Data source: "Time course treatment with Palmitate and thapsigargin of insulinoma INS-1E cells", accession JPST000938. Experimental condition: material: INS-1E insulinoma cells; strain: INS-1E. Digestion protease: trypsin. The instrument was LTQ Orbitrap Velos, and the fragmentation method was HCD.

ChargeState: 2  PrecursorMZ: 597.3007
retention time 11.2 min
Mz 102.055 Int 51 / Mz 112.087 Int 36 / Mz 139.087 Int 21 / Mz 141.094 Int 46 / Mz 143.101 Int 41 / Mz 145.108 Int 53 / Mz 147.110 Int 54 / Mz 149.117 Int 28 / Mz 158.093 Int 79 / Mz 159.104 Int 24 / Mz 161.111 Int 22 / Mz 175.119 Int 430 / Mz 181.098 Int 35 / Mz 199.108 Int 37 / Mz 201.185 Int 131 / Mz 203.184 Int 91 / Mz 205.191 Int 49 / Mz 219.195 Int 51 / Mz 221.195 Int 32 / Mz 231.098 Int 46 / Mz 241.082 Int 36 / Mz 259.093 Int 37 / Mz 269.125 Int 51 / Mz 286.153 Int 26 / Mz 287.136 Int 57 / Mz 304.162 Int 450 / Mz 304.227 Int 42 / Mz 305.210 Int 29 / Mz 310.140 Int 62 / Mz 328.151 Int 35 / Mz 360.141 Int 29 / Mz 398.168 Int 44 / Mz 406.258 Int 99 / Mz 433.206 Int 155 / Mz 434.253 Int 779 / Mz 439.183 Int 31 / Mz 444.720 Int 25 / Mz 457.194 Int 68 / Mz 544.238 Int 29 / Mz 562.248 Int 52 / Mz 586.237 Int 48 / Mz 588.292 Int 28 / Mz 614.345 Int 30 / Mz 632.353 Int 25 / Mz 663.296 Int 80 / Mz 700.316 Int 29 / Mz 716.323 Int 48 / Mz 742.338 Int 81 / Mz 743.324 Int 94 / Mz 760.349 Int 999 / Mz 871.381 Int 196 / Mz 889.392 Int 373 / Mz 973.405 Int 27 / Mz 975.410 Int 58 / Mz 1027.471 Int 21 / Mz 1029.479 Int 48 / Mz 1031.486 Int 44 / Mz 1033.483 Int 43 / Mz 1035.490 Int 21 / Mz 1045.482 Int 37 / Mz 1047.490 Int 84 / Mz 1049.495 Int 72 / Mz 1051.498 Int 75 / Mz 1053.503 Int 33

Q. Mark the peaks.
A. 175.12 -> y1; 304.16 -> y2; 433.21 -> y3; 562.25 -> y4; 663.30 -> y5; 760.35 -> y6; 434.25 -> b1; 632.35 -> b3; 158.09 -> y1-17; 286.15 -> y2-18; 287.14 -> y2-17; 544.24 -> y4-18; 742.34 -> y6-18; 743.32 -> y6-17; 614.35 -> b3-18; 406.26 -> a1; 588.29 -> prec-18^2; 181.10 -> internal PT-18; 199.11 -> internal PT; 231.10 -> internal TE; 241.08 -> internal EE-18; 259.09 -> internal EE; 310.14 -> internal PTE-18; 328.15 -> internal PTE; 360.14 -> internal TEE; 457.19 -> internal PTEE; 586.24 -> internal PTEEE; 102.06 -> imm(E); 112.09 -> imm(R-17); 305.21 -> tag ion

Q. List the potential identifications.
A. [iTRAQ8plex]-EPTEEER, 0.99

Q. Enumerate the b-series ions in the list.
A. b1 and b3.

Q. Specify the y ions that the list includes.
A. y1, y2, y3, y4, y5 and y6.

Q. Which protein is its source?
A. Eukaryotic translation initiation factor 4H (Eif4h, Q5XI72, Rattus norvegicus), residues 199 to 205.